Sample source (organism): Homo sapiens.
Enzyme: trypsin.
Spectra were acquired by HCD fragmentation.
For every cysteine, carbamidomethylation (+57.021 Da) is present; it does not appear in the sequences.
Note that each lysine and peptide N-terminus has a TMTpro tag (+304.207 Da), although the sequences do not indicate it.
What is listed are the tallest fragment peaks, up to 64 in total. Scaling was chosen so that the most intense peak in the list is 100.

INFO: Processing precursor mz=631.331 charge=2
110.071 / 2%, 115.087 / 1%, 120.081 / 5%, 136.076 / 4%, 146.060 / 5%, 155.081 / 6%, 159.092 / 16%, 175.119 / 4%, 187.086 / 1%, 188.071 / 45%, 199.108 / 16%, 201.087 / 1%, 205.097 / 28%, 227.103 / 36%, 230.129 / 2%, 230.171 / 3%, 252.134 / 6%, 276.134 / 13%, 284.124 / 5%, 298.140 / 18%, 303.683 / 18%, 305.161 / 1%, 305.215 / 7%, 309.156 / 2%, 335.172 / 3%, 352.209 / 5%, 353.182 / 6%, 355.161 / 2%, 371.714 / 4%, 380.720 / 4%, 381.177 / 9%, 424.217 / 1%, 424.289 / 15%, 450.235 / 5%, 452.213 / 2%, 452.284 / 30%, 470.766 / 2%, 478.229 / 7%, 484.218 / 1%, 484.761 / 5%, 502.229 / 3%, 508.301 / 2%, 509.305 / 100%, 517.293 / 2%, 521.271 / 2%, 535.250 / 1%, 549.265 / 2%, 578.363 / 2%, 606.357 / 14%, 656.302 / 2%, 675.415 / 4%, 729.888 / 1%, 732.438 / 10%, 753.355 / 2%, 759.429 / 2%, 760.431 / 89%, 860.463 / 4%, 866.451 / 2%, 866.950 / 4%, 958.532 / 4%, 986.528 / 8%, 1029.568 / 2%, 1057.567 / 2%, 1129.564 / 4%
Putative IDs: {"FGPPGPEAW": "99%"}
Explained intensity: 76% | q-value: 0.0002 | Protein match: DNA polymerase delta catalytic subunit (POLD1, P28340) | Position in protein: 1099-1107 | Protein's organism: Homo sapiens | Measured neutral mass: 1260.647 Da
Fragment ions: 120.081 [imm. F]; 155.081 [internal GP]; 159.092 [imm. W]; 187.086 [y1-H2O]; 199.108 [internal PE-CO]; 201.087 [internal EA]; 205.097 [y1]; 227.103 [internal PE]; 252.134 [internal GPP]; 276.134 [y2]; 284.124 [internal GPE]; 298.140 [internal PEA]; 305.215 [whole tag]; 309.156 [internal GPPG]; 355.161 [internal GPEA]; 381.177 [internal PGPE]; 424.289 [a1]; 452.213 [internal PGPEA]; 452.284 [b1]; 478.229 [internal PPGPE]; 484.218 [y4-H2O]; 502.229 [y4]; 509.305 [b2]; 549.265 [internal PPGPEA]; 578.363 [a3]; 606.357 [b3]; 656.302 [y6]; 732.438 [a5]; 753.355 [y7]; 760.431 [b5]; 958.532 [a7]; 986.528 [b7]; 1029.568 [a8]; 1057.567 [b8]